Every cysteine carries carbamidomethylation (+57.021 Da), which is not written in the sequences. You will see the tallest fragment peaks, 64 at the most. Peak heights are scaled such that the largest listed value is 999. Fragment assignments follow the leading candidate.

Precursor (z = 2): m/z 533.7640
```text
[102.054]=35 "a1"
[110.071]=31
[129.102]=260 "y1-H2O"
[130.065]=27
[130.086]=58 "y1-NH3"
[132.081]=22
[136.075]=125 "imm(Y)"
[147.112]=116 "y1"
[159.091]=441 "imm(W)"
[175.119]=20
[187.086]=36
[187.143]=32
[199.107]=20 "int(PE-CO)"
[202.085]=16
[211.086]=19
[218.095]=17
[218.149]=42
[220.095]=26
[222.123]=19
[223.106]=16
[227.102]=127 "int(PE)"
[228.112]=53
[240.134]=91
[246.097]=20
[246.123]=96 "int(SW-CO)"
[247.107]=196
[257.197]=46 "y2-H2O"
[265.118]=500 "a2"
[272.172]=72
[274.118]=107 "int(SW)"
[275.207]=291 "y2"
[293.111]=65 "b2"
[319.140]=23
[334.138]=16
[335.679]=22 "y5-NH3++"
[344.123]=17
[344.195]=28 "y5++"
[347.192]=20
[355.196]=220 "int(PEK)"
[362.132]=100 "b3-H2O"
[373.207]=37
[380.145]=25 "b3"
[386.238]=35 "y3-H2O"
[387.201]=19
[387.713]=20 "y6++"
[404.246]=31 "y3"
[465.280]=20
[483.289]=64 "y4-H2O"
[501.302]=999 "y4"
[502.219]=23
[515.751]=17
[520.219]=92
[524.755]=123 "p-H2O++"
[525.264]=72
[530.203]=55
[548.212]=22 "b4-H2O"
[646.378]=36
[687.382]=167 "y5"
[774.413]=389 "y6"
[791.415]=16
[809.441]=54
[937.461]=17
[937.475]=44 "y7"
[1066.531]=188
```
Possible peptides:
- EYSWPEKK (99%)
Mods: none | Chemical formula: C50H71N11O15 | Calculated monoisotopic mass: 1065.5131 Da | Precursor mass error: +0.3 ppm | Share of listed intensity explained: 76% | Measured neutral mass: 1065.513 Da

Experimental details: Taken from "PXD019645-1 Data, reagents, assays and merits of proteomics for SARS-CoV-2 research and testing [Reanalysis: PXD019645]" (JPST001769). Digestion enzyme: trypsin. Recorded on Orbitrap Fusion Lumos.